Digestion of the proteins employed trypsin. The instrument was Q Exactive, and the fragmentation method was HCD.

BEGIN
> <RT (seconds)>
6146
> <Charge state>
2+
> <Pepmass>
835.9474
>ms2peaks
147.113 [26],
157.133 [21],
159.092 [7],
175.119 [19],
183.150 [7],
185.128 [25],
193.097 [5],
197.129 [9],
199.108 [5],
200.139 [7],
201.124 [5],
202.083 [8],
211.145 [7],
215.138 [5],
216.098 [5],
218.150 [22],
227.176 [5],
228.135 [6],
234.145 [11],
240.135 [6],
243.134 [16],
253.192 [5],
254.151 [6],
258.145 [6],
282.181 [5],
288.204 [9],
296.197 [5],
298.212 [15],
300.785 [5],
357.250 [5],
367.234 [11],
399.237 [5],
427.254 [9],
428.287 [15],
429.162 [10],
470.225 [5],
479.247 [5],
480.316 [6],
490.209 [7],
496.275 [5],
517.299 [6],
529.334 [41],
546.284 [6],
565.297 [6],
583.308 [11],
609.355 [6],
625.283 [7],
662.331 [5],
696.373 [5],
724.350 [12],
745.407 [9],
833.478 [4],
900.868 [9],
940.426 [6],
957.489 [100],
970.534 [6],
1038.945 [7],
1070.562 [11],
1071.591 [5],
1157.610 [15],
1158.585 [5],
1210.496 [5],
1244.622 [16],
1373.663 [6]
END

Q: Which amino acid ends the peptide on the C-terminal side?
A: Lysine [K].

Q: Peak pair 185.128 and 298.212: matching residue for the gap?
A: Measured gap 113.084 versus residue mass 113.084: a match to leucine or isoleucine (L/I).

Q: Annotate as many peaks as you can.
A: 147.113 y1 +K, 234.145 y2 +S, 529.334 y5 +PVV, 745.407 y7 +TD, 957.489 y9 +PD, 479.247 y9^2, 1070.562 y10 +L, 1157.610 y11 +S, 1244.622 y12 +S, 1373.663 y13 +E, 185.128 b2 +AL, 298.212 b3 +L, 427.254 b4 +E, 496.275 b5-H2O, 583.308 b6-H2O, 157.133 a2, 183.150 int LP-CO, 197.129 int PV, 201.124 int SL, 211.145 int LP, 215.138 int LE-CO, 227.176 int LL, 243.134 int LE, 296.197 int PVV, 429.162 int PDTD, 625.283 int PDTDPV

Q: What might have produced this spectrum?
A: ALLESSLPDTDPVVSK, probability 0.99

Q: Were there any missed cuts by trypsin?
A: No missed sites.

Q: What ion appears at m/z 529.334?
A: The annotation at m/z 529.334 is y5, which stands for the last 5 residues (PVVSK), charge 1+.